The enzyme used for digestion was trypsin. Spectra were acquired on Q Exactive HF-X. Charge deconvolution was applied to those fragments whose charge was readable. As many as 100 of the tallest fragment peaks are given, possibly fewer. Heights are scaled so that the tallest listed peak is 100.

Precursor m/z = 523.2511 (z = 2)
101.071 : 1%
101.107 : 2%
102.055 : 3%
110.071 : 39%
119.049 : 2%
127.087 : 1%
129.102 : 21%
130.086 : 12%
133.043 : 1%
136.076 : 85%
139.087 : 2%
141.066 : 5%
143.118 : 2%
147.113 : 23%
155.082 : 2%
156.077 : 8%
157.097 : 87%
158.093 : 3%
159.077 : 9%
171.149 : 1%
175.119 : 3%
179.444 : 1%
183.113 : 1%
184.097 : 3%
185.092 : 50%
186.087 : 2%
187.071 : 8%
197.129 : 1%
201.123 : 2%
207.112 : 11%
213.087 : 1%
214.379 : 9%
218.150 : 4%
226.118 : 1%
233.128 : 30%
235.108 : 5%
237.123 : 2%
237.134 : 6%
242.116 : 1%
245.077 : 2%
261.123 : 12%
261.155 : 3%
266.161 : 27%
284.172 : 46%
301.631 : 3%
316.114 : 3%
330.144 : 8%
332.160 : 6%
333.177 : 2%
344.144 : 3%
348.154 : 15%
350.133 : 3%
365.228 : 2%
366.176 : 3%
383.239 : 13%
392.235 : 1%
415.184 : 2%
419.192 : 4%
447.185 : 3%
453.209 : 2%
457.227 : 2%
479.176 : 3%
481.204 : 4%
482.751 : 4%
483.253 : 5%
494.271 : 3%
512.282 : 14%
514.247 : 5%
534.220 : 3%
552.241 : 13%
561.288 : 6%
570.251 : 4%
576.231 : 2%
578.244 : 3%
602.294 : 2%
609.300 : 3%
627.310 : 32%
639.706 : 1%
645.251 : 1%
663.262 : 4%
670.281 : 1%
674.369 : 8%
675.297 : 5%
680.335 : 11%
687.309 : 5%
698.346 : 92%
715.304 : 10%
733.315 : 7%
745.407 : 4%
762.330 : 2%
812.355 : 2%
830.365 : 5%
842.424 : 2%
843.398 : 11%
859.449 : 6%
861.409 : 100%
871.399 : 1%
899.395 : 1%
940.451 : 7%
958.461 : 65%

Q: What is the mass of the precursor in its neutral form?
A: Take the m/z, subtract 1.00728, multiply what remains by 2, and you get 1044.488 Da.

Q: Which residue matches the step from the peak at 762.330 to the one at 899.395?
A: The separation is 137.065, consistent with histidine (H) at residue mass 137.059.

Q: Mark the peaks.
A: y1 = 147.11, y2 = 284.17, y3 = 383.24, y4 = 512.28, y5 = 627.31, y6 = 698.35, y7 = 861.41, y8 = 958.46, b2 = 185.09, b3 = 348.15, b4 = 419.19, b5 = 534.22, b6 = 663.26, b7 = 762.33, b8 = 899.40, y1-H2O = 129.10, y1-NH3 = 130.09, y2-H2O = 266.16, y3-H2O = 365.23, y4-H2O = 494.27, y5-H2O = 609.30, y6-H2O = 680.34, y7-H2O = 843.40, y8-H2O = 940.45, b3-H2O = 330.14, b6-H2O = 645.25, a2 = 157.10, a8 = 871.40, precursor-H2O^2 = 514.25, AD-CO internal = 159.08, AD internal = 187.07, YA-CO internal = 207.11, PY-CO internal = 233.13, YA internal = 235.11, VH internal = 237.13, DE internal = 245.08, PY internal = 261.12, ADE internal = 316.11, PYA internal = 332.16, DEV internal = 344.14, YAD internal = 350.13, EVH internal = 366.18, ADEV internal = 415.18, PYAD internal = 447.19, YADE internal = 479.18, DEVH internal = 481.20, PYADE internal = 576.23, PYADEV internal = 675.30, imm K = 101.11, imm E = 102.06, imm H = 110.07, imm Y = 136.08

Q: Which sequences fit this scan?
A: SPYADEVHK [0.99]